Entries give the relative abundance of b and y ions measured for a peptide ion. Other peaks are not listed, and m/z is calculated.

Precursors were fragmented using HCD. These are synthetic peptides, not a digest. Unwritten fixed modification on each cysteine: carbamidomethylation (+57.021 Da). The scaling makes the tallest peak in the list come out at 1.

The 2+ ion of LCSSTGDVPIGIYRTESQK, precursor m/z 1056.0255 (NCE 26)
274.122 / 0.11 [b2]
275.171 / 0.04 [y2]
362.203 / 0.13 [y3]
592.294 / 0.04 [y5]
695.888 / 0.08 [y12(2+)]
721.282 / 0.28 [b7]
781.912 / 0.04 [y14(2+)]
820.351 / 0.19 [b8]
832.436 / 0.08 [y15(2+)]
875.952 / 0.05 [y16(2+)]
911.458 / 0.12 [y7]
919.468 / 0.23 [y17(2+)]
982.973 / 0.07 [b18(2+)]
999.483 / 0.12 [y18(2+)]
1081.564 / 0.20 [y9]
1194.648 / 0.04 [y10]
1291.700 / 1.00 [y11]
1363.656 / 0.03 [b13]
1390.769 / 0.37 [y12]
1505.796 / 0.04 [y13]
1562.817 / 0.10 [y14]
1749.848 / 0.07 [b16]
1836.880 / 0.05 [b17]
1837.929 / 0.05 [y17]

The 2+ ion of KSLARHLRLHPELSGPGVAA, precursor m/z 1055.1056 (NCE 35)
216.134 / 0.06 [b2]
400.255 / 0.07 [b4]
414.235 / 0.39 [y5]
471.256 / 0.19 [y6]
556.357 / 0.41 [b5]
558.288 / 0.08 [y7]
606.875 / 0.28 [b10(2+)]
655.402 / 0.08 [b11(2+)]
671.372 / 0.11 [y8]
693.415 / 0.15 [b6]
719.923 / 1.00 [b12(2+)]
776.465 / 0.09 [b13(2+)]
806.500 / 0.15 [b7]
819.981 / 0.08 [b14(2+)]
848.492 / 0.24 [b15(2+)]
891.000 / 0.14 [y17(2+)]
897.468 / 0.53 [y10]
925.529 / 0.31 [b17(2+)]
947.542 / 0.10 [y18(2+)]
962.601 / 0.16 [b8]
975.063 / 0.22 [b18(2+)]
1010.582 / 0.34 [b19(2+)]
1212.744 / 0.22 [b10]
1416.796 / 0.08 [y14]

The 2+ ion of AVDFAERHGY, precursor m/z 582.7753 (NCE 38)
171.113 / 0.46 [b2]
182.081 / 0.09 [y1]
239.103 / 0.07 [y2]
286.140 / 0.36 [b3]
366.675 / 0.05 [y6(2+)]
376.162 / 0.32 [y3]
433.208 / 0.02 [b4]
440.209 / 0.11 [y7(2+)]
492.238 / 0.01 [b9(2+)]
497.723 / 0.07 [y8(2+)]
532.263 / 0.26 [y4]
547.257 / 0.01 [y9(2+)]
661.305 / 0.32 [y5]
732.342 / 0.70 [y6]
789.389 / 0.06 [b7]
879.411 / 0.70 [y7]
994.438 / 1.00 [y8]
1093.506 / 0.03 [y9]

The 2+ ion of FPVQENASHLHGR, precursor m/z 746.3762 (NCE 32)
175.119 / 0.12 [y1]
232.140 / 0.41 [y2]
245.128 / 0.63 [b2]
344.197 / 0.17 [b3]
369.199 / 0.44 [y3]
446.231 / 0.06 [y8(2+)]
472.255 / 0.17 [b4]
482.283 / 0.25 [y4]
574.781 / 0.32 [y10(2+)]
619.342 / 0.23 [y5]
624.316 / 0.24 [y11(2+)]
672.842 / 1.00 [y12(2+)]
706.374 / 0.37 [y6]
777.411 / 0.24 [y7]
891.454 / 0.50 [y8]
1020.497 / 0.73 [y9]
1123.553 / 0.08 [b10]
1148.556 / 0.92 [y10]
1247.624 / 0.55 [y11]
1260.612 / 0.10 [b11]

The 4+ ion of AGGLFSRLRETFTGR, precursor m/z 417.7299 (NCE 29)
129.066 / 0.05 [b2]
175.119 / 0.01 [y1]
457.249 / 0.08 [y11(3+)]
494.944 / 0.04 [y12(3+)]
513.951 / 0.41 [y13(3+)]
532.958 / 1.00 [y14(3+)]

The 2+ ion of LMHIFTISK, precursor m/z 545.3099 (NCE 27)
147.113 / 0.11 [y1]
234.145 / 0.14 [y2]
245.132 / 0.05 [b2]
347.229 / 0.03 [y3]
382.191 / 0.23 [b3]
423.248 / 1.00 [y7(2+)]
448.277 / 0.04 [y4]
488.768 / 0.20 [y8(2+)]
495.275 / 0.06 [b4]
595.345 / 0.21 [y5]
642.343 / 0.02 [b5]
708.429 / 0.24 [y6]
743.391 / 0.03 [b6]
845.488 / 0.25 [y7]
856.475 / 0.02 [b7]
943.507 / 0.02 [b8]
976.528 / 0.02 [y8]

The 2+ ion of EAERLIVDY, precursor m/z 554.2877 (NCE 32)
182.081 / 1.00 [y1]
201.087 / 0.03 [b2]
297.108 / 0.87 [y2]
300.161 / 0.03 [b5(2+)]
396.177 / 0.04 [y3]
486.231 / 0.11 [b4]
599.315 / 0.24 [b5]
712.399 / 0.73 [b6]
778.446 / 0.06 [y6]
811.467 / 0.74 [b7]
907.488 / 0.11 [y7]
926.494 / 0.74 [b8]
978.525 / 0.04 [y8]

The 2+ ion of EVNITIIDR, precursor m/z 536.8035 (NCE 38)
175.119 / 0.40 [y1]
229.118 / 0.13 [b2]
290.146 / 0.08 [y2]
343.161 / 0.12 [b3]
403.230 / 0.22 [y3]
516.314 / 0.31 [y4]
617.362 / 1.00 [y5]
730.446 / 0.21 [y6]
844.489 / 0.44 [y7]